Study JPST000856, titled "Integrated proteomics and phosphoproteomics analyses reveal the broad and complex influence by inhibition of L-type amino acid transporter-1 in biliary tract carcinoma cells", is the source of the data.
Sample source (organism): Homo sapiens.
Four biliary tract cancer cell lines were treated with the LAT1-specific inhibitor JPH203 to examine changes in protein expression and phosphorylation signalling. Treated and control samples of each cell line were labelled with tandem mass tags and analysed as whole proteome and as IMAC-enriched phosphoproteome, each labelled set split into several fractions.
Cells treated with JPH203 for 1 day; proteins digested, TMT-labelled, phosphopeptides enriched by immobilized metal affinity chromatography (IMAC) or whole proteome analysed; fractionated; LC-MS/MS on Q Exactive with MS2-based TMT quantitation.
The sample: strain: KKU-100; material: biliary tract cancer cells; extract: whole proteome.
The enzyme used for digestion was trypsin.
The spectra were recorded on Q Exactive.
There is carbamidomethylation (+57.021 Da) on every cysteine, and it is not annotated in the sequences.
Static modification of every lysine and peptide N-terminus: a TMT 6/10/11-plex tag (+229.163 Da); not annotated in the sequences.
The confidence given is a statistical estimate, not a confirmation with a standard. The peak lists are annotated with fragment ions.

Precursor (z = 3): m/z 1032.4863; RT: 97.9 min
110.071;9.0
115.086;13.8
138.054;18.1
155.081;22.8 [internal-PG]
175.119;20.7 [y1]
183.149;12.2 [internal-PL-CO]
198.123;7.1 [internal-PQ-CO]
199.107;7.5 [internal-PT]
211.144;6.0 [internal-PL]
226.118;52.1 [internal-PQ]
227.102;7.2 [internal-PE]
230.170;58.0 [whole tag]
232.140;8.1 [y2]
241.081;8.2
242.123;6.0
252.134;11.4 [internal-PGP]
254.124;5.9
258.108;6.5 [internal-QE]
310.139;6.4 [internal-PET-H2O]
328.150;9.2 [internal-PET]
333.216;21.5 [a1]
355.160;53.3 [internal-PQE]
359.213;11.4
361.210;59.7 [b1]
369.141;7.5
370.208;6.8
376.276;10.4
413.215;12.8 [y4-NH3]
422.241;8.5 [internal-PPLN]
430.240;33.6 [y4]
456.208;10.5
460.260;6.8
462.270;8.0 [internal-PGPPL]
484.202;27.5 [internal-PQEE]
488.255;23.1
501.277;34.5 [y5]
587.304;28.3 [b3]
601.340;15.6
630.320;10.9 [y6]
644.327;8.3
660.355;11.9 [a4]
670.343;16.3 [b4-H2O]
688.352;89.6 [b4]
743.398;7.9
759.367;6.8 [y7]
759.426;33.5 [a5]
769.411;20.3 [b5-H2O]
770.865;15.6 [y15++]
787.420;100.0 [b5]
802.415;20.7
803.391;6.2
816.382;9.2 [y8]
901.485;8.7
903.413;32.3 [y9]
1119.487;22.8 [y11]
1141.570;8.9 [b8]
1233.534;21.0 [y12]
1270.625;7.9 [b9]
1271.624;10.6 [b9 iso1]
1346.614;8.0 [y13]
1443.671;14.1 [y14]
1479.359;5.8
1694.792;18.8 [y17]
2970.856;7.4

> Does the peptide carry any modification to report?
No modification to report.

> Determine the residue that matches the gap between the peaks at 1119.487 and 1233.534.
Difference 114.047, in line with asparagine (N) (residue mass 114.043).

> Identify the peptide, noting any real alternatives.
MPETVPQEEMPGPPLNSESGEEAPTGR
Posterior probability: 99%

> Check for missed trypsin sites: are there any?
There are none.